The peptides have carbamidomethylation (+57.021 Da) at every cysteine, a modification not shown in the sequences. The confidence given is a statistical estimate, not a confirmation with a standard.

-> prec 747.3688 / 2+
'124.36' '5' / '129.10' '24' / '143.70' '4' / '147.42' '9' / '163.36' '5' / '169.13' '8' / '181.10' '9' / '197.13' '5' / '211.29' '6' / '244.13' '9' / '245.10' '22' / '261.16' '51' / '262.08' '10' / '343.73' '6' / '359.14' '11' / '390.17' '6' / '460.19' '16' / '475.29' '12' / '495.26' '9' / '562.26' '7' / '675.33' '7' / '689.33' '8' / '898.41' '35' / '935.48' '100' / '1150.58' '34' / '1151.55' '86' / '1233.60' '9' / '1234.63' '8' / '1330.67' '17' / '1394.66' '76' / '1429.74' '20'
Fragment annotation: y2 261.16 | y4 475.29 | y8 935.48 | y10 1150.58 | y12 1394.66 | b2 197.13 | b11 1233.60 | y1-H2O 129.10 | y2-NH3 244.13 | y12-CH4SO 1330.67 | y12-NH3^2+ 689.33 | b5-CH4SO 495.26 | a2 169.13 | int PM[Oxidation] 245.10 | int M[Oxidation]N 262.08 | int PEY 390.17 | int PEYAT 562.26 | int PEYATI 675.33
Proposed sequence: VPM[Oxidation]NTPEYATINK, secure
PTMs: oxidation on M3
Elemental formula: C65H104N16O22S
Calculated mass: 1492.7232 Da
Share of listed intensity explained: 65%
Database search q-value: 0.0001

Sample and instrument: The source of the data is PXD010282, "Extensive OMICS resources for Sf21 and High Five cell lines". Species listed for the study: Spodoptera frugiperda and Trichoplusia ni. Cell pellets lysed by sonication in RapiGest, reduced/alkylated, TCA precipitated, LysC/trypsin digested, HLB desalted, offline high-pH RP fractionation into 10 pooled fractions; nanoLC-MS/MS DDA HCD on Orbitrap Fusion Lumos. Sample conditions: strain: High Five; material: cells; extract: tryptic peptides, high pH reversed-phase prefractionated; method: MaxQuant Andromeda peak list, HCD FTMS. Cleavage enzyme: trypsin. The peak lists were processed by MaxQuant, which moves fragments of known charge to their 1+ m/z.